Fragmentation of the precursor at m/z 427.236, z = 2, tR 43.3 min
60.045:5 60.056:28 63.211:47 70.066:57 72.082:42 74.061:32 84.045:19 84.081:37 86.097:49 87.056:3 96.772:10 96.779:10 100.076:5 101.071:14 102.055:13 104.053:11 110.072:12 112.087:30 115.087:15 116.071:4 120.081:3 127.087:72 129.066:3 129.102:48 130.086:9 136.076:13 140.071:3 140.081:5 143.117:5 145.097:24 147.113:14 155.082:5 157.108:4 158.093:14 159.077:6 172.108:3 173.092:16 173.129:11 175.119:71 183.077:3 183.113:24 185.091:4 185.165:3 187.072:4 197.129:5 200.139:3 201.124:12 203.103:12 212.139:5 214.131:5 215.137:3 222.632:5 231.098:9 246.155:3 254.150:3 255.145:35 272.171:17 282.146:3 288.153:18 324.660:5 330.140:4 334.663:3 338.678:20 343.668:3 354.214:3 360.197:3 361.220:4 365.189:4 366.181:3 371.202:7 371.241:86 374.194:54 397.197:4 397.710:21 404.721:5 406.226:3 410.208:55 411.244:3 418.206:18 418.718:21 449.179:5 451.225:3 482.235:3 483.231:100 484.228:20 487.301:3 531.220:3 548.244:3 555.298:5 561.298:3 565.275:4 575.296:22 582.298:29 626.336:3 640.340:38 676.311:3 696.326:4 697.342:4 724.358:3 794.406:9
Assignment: (cam)-RPGDVPR, 0.75
Annotation: 70.066 [Imm-P]; 72.082 [Imm-V]; 112.087 [Imm-R-17]; 157.108 [y1-18]; 158.093 [y1-17]; 175.119 [y1]; 214.131 [b1]; 255.145 [y2-17]; 272.171 [y2]; 354.214 [y3-17]; 371.241 [y3]; 418.718 [precursor-17^2+]; 483.231 [b4]; 565.275 [b5-17]; 582.298 [b5]; 640.340 [y6]

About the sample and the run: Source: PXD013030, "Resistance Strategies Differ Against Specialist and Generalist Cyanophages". The sample: organism: Synechococcus; treatment: cyanophage infection. Proteolytic enzyme: trypsin. Instrument: Q Exactive (fragmentation by HCD).